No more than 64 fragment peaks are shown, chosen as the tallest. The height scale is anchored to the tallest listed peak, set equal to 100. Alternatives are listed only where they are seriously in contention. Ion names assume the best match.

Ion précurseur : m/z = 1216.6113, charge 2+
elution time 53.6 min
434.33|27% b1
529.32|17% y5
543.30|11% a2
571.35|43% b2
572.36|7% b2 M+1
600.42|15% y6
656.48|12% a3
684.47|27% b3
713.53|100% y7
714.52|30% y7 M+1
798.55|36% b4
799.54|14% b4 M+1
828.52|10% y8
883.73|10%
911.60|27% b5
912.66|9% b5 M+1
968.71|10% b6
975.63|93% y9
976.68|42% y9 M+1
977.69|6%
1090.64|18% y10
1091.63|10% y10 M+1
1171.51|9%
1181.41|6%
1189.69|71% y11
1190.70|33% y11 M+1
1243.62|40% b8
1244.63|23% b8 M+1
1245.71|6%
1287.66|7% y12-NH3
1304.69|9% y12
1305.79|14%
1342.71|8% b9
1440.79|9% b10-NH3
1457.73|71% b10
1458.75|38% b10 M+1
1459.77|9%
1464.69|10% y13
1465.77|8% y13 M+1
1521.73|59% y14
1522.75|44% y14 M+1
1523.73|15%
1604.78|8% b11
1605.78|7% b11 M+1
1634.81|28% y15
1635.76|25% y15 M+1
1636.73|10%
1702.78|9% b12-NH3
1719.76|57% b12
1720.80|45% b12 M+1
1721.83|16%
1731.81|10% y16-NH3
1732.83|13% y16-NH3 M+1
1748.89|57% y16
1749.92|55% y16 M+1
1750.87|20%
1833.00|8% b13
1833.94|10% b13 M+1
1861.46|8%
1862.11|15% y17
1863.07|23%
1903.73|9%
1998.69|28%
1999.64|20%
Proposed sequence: [+304.2054]-EHINLGC[+57.0215]DVDFDIAGPSIR, probability 99%
Mods: an iTRAQ 8-plex tag on the N-terminus and carbamidomethylation on C7; Molecular formula: C98[13C]7H166N29[15N]O34S; Precursor error: -1.2 ppm; Share of listed intensity explained: 87%; Bonds covered: 14 of 18; Neutral mass: 2431.208 Da; Stretches of unproven order: G15-R19

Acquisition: The sample comes from Rattus rattus. Sample details: material: INS-1E insulinoma cells; strain: INS-1E. Enzyme: trypsin. Measured on LTQ Orbitrap Velos (CID). MS2 resolution: low (0.5 m/z tolerance).